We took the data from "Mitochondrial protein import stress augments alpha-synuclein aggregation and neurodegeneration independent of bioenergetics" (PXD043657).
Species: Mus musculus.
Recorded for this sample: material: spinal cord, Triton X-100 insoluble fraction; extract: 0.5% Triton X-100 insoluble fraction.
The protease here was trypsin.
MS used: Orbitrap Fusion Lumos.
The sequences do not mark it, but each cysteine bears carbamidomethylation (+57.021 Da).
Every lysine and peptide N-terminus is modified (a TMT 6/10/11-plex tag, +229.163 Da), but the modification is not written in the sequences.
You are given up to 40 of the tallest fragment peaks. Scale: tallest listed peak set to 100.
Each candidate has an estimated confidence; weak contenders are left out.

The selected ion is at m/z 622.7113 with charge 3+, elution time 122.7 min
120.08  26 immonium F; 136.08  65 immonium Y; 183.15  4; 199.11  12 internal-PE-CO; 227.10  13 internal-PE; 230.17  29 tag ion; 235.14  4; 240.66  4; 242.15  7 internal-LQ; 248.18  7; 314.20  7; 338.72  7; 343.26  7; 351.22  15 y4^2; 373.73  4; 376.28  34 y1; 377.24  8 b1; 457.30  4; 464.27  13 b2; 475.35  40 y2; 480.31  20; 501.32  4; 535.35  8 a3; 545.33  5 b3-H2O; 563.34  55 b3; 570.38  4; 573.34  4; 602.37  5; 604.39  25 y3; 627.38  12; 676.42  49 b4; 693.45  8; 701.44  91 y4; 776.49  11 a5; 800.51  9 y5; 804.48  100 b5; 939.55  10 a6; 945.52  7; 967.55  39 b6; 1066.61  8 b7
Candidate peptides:
1. FSVLQYVVPEVK: 99%
Formula: C84[13C]8H146N16[15N]2O22
Backbone bonds with an ion: 11 of 11
Source protein: Eukaryotic translation initiation factor 3 subunit A (Eif3a, P23116)
Stretches of unproven order: none